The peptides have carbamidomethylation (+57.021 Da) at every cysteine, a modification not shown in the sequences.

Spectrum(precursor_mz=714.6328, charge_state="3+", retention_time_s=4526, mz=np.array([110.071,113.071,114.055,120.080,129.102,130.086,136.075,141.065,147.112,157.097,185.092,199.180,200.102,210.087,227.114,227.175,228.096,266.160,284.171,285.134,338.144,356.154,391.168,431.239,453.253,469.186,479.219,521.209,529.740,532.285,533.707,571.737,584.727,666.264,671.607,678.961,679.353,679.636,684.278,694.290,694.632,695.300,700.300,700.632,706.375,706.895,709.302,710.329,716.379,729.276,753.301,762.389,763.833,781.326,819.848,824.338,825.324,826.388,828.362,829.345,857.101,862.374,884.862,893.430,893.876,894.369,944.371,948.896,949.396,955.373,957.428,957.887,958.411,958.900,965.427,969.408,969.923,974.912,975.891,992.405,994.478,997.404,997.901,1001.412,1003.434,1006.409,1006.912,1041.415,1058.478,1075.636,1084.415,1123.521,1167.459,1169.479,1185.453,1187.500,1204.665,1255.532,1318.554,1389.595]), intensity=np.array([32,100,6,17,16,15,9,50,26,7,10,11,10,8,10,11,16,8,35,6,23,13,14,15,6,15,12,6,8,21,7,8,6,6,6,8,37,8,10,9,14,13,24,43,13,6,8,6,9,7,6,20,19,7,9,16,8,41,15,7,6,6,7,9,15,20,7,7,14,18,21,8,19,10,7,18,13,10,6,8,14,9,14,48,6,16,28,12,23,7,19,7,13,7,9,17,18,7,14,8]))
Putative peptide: (carb)-PSQMEHAMETMM(ox)FTFHK (more likely than not, 65%) / something unlisted (less likely, 35%)
Measured neutral mass: 2140.877 Da
Ions assigned:
147.112,y1
284.171,y2
431.239,y3
532.285,y4
679.353,y5
826.388,y6
957.428,y7
479.219,y7++
1058.478,y8
529.740,y8++
1318.554,y10
1389.595,y11
695.300,y11++
763.833,y12++
828.362,y13++
893.876,y14++
957.887,y15++
1001.412,y16++
141.065,b1
228.096,b2
356.154,b3
753.301,b6
824.338,b7
955.373,b8
1084.415,b9
1185.453,b10
129.102,y1-H2O
130.086,y1-NH3
266.160,y2-H2O
762.389,y6-CH4SO
893.430,y7-CH4SO
994.478,y8-CH4SO
1123.521,y9-CH4SO
819.848,y13-NH3++
884.862,y14-H2O++
948.896,y15-H2O++
949.396,y15-NH3++
992.405,y16-H2O++
210.087,b2-H2O
338.144,b3-H2O
469.186,b4-H2O
533.707,b9-H2O++
1167.459,b10-H2O
584.727,b10-NH3++
113.071,a1
200.102,a2
285.134,int. FH
110.071,imm(H)
120.080,imm(F)

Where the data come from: The sample was taken from Homo sapiens. Protein cleavage by trypsin. Spectra were acquired by HCD fragmentation; the instrument was Orbitrap Exploris 480.